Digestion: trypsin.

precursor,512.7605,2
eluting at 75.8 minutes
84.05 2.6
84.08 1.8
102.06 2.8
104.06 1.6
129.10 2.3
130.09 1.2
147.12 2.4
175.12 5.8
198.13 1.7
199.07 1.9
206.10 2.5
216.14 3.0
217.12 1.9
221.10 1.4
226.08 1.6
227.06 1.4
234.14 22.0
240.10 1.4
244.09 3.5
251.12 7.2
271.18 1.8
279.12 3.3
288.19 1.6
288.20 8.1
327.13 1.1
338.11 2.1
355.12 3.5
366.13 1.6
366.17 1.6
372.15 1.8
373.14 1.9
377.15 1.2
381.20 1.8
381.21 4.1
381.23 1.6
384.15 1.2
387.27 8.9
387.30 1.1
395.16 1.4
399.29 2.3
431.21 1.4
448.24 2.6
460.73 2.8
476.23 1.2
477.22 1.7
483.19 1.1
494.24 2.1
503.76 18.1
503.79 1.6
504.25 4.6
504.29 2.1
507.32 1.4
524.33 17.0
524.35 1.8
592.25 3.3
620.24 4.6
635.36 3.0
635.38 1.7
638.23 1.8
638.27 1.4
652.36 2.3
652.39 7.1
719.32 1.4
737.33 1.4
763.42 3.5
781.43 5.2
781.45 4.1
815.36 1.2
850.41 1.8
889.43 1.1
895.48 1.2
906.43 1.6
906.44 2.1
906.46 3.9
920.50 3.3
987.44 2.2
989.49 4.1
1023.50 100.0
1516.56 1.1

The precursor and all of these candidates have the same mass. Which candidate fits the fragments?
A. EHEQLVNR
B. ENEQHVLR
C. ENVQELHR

ENEQHVLR, option B. Matched b and y ions by option: 4 for A, 12 for B and 6 for C.

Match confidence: secure
Matched peaks:
* 175.12 = y1+
* 288.20 = y2+
* 387.27 = y3+
* 524.33 = y4+
* 652.39 = y5+
* 781.43 = y6+
* 895.48 = y7+
* 448.24 = y7++
* 244.09 = b2+
* 373.14 = b3+
* 737.33 = b6+
* 850.41 = b7+
* 271.18 = y2-NH3+
* 635.36 = y5-NH3+
* 763.42 = y6-H2O+
* 226.08 = b2-H2O+
* 227.06 = b2-NH3+
* 483.19 = b4-H2O+
* 620.24 = b5-H2O+
* 719.32 = b6-H2O+
* 102.06 = a1+
* 503.76 = p-H2O++
* 504.25 = p-NH3++
* 372.15 = int. NEQ